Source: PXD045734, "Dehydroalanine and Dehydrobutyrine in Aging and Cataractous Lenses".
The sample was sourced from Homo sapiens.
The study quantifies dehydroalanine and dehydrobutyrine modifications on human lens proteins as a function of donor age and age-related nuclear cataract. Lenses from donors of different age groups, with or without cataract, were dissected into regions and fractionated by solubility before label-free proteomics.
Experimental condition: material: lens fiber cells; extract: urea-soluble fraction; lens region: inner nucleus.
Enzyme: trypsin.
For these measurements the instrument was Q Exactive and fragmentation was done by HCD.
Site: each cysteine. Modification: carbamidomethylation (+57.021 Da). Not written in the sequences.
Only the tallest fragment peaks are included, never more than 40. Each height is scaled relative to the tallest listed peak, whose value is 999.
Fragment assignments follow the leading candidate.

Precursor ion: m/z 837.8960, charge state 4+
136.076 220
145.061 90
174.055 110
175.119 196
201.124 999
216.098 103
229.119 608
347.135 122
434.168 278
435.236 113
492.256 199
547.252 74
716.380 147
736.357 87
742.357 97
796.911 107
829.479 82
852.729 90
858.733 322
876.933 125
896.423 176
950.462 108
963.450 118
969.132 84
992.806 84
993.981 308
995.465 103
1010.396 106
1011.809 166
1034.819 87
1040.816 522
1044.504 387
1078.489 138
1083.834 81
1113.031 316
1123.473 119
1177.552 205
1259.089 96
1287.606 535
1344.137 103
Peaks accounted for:
201.124: a2
229.119: b2
1287.606: y21++
1040.816: y26+++
1044.504: y17++
858.733: y21+++
1113.031: y18++
993.981: y16++
434.168: SGAW[Dioxidation] internal
136.076: imm. Y
1177.552: y19++
175.119: y1
896.423: y22+++
1011.809: y25+++
876.933: y14++
347.135: GAW[Dioxidation] internal
435.236: y3
950.462: y15++
796.911: y13++
216.098: SGA internal
1344.137: y22++
742.357: y18+++
1259.089: y20++
145.061: SG internal
992.806: y24+++
969.132: y23+++
1083.834: y27+++
547.252: y4-NH3
Peptide: VESGAW[Dioxidation]IGYEHTSFCGQQFILERGEYPR
Posterior probability: 0.85
Not ruled out: none close
PTMs: dioxidation on W6; Chemical formula: C149H214N40O47S; Theoretical neutral mass: 3347.5306 Da; Share of listed intensity explained: 83%; Cleavages seen: 17 of 27; From protein: Beta-crystallin A3 (CRYBA1, P05813); Position in protein: 68-95; Order not fixed by the main ion series: G16-E25, Y26-P27